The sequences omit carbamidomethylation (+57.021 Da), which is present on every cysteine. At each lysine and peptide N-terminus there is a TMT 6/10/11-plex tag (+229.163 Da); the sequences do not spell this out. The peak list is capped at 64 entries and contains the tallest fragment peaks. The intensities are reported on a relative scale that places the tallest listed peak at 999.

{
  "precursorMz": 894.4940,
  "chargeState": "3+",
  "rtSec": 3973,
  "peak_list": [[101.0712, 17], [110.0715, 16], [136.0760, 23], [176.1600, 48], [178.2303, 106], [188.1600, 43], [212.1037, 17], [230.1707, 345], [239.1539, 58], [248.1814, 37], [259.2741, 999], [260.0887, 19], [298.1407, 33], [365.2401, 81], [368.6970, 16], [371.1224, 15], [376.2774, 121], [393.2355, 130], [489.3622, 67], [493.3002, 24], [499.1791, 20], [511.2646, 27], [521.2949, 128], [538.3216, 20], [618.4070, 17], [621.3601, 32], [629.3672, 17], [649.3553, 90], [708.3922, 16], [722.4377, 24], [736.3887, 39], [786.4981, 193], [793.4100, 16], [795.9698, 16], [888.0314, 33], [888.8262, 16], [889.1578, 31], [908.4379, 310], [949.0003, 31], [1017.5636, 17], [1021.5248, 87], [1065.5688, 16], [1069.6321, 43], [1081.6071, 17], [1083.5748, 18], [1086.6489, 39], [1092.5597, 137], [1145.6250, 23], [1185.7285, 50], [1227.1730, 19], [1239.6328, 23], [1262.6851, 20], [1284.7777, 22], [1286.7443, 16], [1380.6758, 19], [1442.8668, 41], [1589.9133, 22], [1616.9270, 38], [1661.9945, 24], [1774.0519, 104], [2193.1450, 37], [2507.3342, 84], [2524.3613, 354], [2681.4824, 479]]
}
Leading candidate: YQQSGDLAFGTVVSGRPAEIK
Estimated confidence: 99%
Modified residues: only the fixed ones | Chemical formula: C114[13C]8H195N29[15N]2O36 | Calculated monoisotopic mass: 2680.4590 Da | Error: +0.4 ppm | Backbone bonds with an ion: 16 of 20 | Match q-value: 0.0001 | Neutral mass: 2680.460 Da | Residues the ladder does not order: G10-T11, S14-R16, P17-A18
Matched peaks: 376.28 (y1), 489.36 (y2), 618.41 (y3), 786.50 (y5), 1086.65 (y8), 1185.73 (y9), 1284.78 (y10), 1442.87 (y12), 1589.91 (y13), 1774.05 (y15), 393.24 (b1), 521.29 (b2), 649.36 (b3), 736.39 (b4), 793.41 (b5), 908.44 (b6), 1021.52 (b7), 1092.56 (b8), 1239.63 (b9), 2193.15 (b19), 1069.63 (y8-17), 1380.68 (b11-17), 365.24 (a1), 493.30 (a2), 621.36 (a3), 708.39 (a4), 888.83 (prec-17^3+), 2681.48 (prec), 260.09 (internal SGD), 298.14 (internal PAE), 101.07 (immonium Q), 136.08 (immonium Y), 230.17 (tag ion), 889.16 (prec-17^3+ 13C)

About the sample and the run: The origin of the sample is Bacillus subtilis PY79. Recorded for this sample: strain: PY79; material: mature spores; extract: high pH reversed-phase peptide fraction; fraction: 5. The protease here was trypsin. Instrument for these spectra: Orbitrap Fusion.